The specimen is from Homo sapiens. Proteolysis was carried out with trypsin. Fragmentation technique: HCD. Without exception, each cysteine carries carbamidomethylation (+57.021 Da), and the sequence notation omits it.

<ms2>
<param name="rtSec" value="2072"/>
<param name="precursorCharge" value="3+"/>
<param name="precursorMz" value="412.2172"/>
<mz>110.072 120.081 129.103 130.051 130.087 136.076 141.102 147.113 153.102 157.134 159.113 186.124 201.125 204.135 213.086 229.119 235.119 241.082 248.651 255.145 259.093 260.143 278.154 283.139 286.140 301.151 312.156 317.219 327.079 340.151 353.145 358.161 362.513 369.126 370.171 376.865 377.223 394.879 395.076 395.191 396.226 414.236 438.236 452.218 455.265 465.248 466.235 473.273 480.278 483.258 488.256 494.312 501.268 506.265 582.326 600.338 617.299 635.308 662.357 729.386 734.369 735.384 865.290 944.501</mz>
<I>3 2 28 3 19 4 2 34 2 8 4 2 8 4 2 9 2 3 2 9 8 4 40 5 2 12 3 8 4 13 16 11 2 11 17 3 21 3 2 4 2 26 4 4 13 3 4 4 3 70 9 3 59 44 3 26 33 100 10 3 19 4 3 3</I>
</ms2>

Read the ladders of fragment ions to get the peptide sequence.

The 3+ precursor at m/z 412.2172 corresponds to a neutral mass of 1233.630 Da.

We read the y series from the C-terminus, starting from water plus a proton (19.018):
y1 147.113: +128.095 = K
y2 278.154: +131.041 = M
y3 377.223: +99.069 = V
y4 506.265: +129.042 = E
y5 635.308: +129.043 = E
MH+ - last y ion: 599.33 = an unresolved gap

b fragments, read from the N-terminus, starting with one proton (1.007):
b2 186.124: +185.117 = a gap that fits G + K (order open)
b3 301.151: +115.027 = D
b4 414.236: +113.085 = L/I
b5 501.268: +87.032 = S
b6 600.338: +99.070 = V
b7 729.386: +129.048 = E

Result: <185.117>DLSVEEVMK, incomplete where a mass is shown. Read L as L or I.

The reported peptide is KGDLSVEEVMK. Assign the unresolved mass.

- KG: calculated 185.116, observed 185.117
Its calculated mass is 1233.627 Da, and the precursor gives 1233.630.

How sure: almost certain
Annotation:
m/z 147.113: y1
m/z 278.154: y2
m/z 377.223: y3
m/z 506.265: y4
m/z 635.308: y5
m/z 186.124: b2
m/z 301.151: b3
m/z 414.236: b4
m/z 501.268: b5
m/z 600.338: b6
m/z 729.386: b7
m/z 129.103: y1-18
m/z 130.087: y1-17
m/z 260.143: y2-18
m/z 488.256: y4-18
m/z 617.299: y5-18
m/z 283.139: b3-18
m/z 396.226: b4-18
m/z 483.258: b5-18
m/z 582.326: b6-18
m/z 473.273: a5
m/z 201.125: int(LS)
m/z 229.119: int(DL)
m/z 241.082: int(EE-18)
m/z 259.093: int(EE)
m/z 286.140: int(GDL)
m/z 340.151: int(VEE-18)
m/z 358.161: int(VEE)